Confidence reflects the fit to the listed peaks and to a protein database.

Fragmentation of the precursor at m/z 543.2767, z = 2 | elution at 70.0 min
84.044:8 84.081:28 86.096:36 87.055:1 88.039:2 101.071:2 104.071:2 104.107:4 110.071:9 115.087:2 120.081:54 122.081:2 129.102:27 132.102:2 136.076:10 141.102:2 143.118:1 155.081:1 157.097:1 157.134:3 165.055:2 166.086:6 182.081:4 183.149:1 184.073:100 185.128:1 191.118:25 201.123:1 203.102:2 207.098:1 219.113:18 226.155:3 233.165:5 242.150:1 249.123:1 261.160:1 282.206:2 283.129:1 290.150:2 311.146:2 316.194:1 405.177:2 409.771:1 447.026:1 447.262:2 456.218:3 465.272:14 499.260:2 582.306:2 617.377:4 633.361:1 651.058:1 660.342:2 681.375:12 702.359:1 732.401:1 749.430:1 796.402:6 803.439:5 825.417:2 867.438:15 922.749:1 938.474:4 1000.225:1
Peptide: FAADVRLM(ox)F (prob. 99%)
Modified residues: oxidation on M8 | Molecular formula: C50H76N12O13S | Theoretical neutral mass: 1084.5376 Da | Precursor mass error: +1.2 ppm | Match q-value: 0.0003 | Precursor neutral mass: 1084.539 Da
Fragment ions:
Imm-L/I: 86.096
Imm-D: 88.039
Imm-F: 120.081
y1: 166.086
a2: 191.118
b2: 219.113
y2-CH4SO: 249.123
b3: 290.150
b4: 405.177
y4: 582.306
y5-CH4SO: 617.377
b6: 660.342
y5: 681.375
y6-CH4SO: 732.401
y6: 796.402
y7-CH4SO: 803.439
y7: 867.438
y8: 938.474

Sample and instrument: Species listed for the study: Homo sapiens and Human immunodeficiency virus 1. Experimental condition: strain: CD4.221-C*12:02; material: B lymphoblastoid cells; treatment: HIV-1 NL4-3 PolV472A infection; genotype: virus Pol V472A mutant; time: 3 days post infection; extract: HLA class I peptides (W6/32 immunoprecipitation); fraction: even fraction pool. These peptides were analyzed without prior protease digestion. The instrument used was Q Exactive HF.